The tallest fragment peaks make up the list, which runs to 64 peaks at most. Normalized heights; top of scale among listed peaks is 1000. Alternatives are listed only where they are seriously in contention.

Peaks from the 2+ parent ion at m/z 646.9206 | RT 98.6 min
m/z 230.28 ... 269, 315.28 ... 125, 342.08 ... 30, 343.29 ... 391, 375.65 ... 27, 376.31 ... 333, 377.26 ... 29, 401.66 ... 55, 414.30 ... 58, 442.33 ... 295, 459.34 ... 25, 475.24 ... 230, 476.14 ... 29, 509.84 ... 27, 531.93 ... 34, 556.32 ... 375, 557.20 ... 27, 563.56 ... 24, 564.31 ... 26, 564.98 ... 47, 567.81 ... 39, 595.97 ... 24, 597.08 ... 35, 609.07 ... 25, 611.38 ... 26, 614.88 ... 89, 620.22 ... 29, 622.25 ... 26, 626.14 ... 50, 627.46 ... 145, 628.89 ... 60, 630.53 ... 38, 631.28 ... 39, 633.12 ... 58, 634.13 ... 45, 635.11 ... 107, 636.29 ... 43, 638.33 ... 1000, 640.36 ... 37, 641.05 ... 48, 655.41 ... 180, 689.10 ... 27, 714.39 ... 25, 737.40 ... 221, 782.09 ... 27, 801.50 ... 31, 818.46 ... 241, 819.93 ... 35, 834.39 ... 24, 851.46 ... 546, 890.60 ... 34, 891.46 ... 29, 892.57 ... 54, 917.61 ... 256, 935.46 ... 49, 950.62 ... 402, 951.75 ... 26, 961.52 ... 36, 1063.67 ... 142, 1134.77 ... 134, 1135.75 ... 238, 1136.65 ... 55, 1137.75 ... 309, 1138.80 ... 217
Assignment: (tmt)-LVNVYVK(tmt) (prob. 99%)
Monoisotopic mass: 1291.8270 Da
Error: -0.2 ppm
Share of listed intensity explained: 51%
Cleavages seen: 6 of 6
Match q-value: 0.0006
Source protein: Dynein-1-beta heavy chain (PAPYR_7517, A0ABQ8UCW4)
Species: Paratrimastix pyriformis
Neutral mass: 1291.827 Da
Peak identities:
376.31 → y(1)
475.24 → y(2)
737.40 → y(4)
851.46 → y(5)
950.62 → y(6)
343.29 → b(1)
442.33 → b(2)
556.32 → b(3)
655.41 → b(4)
818.46 → b(5)
917.61 → b(6)
834.39 → y(5)-NH3
801.50 → b(5)-NH3
315.28 → a(1)
414.30 → a(2)
627.46 → a(4)
377.26 → y(1) isotope
476.14 → y(2) isotope
557.20 → b(3) isotope
951.75 → y(6) isotope

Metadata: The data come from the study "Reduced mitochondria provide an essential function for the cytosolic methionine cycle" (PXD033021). Sample from Paratrimastix pyriformis. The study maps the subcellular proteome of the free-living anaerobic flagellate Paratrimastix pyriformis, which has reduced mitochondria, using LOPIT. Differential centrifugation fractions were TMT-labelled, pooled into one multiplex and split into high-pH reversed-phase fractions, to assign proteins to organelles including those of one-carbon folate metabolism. The sample: material: cells; tmt channels: differential centrifugation subcellular fractions (LOPIT). Proteolysis was carried out with trypsin. The spectra come from Orbitrap Fusion, and fragmentation was by CID. Low-resolution MS/MS; allow 0.5 m/z on fragment masses.